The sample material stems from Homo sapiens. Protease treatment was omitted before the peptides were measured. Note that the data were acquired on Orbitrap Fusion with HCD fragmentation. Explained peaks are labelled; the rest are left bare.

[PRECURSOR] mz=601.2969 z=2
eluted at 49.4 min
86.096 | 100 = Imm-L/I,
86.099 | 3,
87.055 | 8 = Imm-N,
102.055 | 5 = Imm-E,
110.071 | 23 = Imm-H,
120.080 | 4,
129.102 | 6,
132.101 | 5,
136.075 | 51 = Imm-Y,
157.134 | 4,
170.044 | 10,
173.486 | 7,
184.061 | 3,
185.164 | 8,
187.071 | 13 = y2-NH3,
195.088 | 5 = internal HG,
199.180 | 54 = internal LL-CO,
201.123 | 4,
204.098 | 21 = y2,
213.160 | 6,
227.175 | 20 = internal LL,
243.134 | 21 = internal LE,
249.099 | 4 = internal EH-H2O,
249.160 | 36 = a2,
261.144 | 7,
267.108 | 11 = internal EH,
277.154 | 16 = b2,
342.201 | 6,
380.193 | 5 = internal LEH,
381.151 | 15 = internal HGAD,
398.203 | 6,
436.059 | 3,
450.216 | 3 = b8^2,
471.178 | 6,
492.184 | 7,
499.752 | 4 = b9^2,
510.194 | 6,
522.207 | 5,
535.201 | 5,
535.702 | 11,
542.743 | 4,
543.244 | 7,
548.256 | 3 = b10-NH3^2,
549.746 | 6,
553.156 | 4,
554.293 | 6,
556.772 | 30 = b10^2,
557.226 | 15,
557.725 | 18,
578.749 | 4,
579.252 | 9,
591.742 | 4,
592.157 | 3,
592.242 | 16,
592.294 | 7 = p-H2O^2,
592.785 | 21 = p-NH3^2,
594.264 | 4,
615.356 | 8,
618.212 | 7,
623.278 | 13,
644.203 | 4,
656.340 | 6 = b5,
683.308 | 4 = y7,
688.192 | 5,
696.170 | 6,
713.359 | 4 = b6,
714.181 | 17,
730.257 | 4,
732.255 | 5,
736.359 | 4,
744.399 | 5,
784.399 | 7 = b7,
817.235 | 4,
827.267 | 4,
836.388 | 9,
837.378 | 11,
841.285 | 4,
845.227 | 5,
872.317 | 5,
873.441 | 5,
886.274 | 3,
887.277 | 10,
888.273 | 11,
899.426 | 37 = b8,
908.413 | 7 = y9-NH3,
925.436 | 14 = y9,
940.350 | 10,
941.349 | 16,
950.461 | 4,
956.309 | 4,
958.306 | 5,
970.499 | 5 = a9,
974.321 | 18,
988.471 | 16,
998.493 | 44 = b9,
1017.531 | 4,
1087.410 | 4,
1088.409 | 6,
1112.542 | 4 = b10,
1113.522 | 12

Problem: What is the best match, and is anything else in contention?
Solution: YLLEHGADVNA - high

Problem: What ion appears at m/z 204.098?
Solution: That peak, m/z 204.098, is y2: the last 2 residues (NA), charge 1+.